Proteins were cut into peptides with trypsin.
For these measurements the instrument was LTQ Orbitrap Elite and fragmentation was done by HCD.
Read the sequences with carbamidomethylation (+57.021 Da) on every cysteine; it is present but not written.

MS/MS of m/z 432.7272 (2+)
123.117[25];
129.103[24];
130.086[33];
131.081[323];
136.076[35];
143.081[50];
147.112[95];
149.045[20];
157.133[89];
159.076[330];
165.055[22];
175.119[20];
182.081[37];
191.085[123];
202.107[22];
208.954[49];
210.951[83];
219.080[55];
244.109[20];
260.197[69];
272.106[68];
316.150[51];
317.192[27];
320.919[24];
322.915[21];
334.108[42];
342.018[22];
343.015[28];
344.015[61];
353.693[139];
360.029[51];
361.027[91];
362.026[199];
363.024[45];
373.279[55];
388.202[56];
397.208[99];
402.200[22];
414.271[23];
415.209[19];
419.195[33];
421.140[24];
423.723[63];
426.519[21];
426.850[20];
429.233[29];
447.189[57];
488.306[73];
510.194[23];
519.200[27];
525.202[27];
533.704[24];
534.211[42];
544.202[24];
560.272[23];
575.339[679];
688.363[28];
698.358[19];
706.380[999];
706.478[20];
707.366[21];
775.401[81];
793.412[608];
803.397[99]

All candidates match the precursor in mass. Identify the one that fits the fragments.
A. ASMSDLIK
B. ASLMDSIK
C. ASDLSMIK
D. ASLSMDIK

Selected: A, ASMSDLIK. The number of matched b and y ions is 10 for A, 7 for B, 7 for C and 7 for D.

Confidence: very high
What each peak is: {"147.112": "y1", "260.197": "y2", "373.279": "y3", "488.306": "y4", "575.339": "y5", "706.380": "y6", "353.693": "y6²⁺", "793.412": "y7", "397.208": "y7²⁺", "159.076": "b2", "129.103": "y1-H2O", "130.086": "y1-NH3", "688.363": "y6-H2O", "775.401": "y7-H2O", "388.202": "y7-H2O²⁺", "272.106": "b3-H2O", "131.081": "a2", "423.723": "p-H2O²⁺", "191.085": "int. SM-CO", "219.080": "int. SM", "316.150": "int. SDL", "334.108": "int. MSD", "421.140": "int. SMSD", "429.233": "int. SDLI", "447.189": "int. MSDL"}